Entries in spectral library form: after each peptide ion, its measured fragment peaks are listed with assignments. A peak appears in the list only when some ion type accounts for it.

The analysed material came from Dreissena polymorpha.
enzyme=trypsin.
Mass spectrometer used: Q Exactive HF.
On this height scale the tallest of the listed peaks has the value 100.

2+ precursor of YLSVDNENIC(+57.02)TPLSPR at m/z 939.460
136.076[85.9] [immonium Y]
175.119[31.5] [y(1)]
249.160[70.4] [a(2)]
272.171[34.2] [y(2)]
277.155[31.4] [b(2)]
346.176[41.7] [b(3)-H2O]
359.206[17.3] [y(3)]
364.186[15.9] [b(3)]
569.337[100.0] [y(5)]
670.385[36.8] [y(6)]
830.420[91.0] [y(7)]
943.501[33.0] [y(8)]
1057.547[65.4] [y(9)]
1186.588[29.8] [y(10)]
1300.634[29.4] [y(11)]
1415.652[71.0] [y(12)]
1601.765[37.6] [y(14)]
Conf.: confident

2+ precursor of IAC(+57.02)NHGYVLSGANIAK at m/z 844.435
129.102[72.3] [y(1)-H2O]
130.086[34.0] [y(1)-NH3]
133.043[28.1] [immonium C(cam)]
147.113[54.9] [y(1)]
185.128[11.8] [b(2)]
200.139[25.7] [y(2)-H2O]
201.124[9.9] [y(2)-NH3]
218.150[100.0] [y(2)]
228.134[12.0] [int. NI]
243.107[9.8] [int. GAN]
331.233[21.1] [y(3)]
345.156[9.7] [b(3)]
445.275[12.4] [y(4)]
568.268[40.8] [a(5)]
573.330[23.3] [y(6)]
596.262[25.5] [b(5)]
615.334[14.1] [y(12)++]
653.273[13.1] [b(6)]
660.365[37.5] [y(7)]
735.858[13.0] [b(14)++]
773.449[30.6] [y(8)]
787.891[11.7] [y(15)++]
816.345[45.4] [b(7)]
872.514[14.4] [y(9)]
915.417[68.5] [b(8)]
1028.491[39.5] [b(9)]
1035.582[11.3] [y(10)]
1092.595[76.1] [y(11)]
1097.516[11.3] [b(10)-H2O]
1172.551[10.0] [b(11)]
1229.668[20.8] [y(12)]
1243.578[24.7] [b(12)]
1357.630[54.3] [b(13)]
Conf.: confident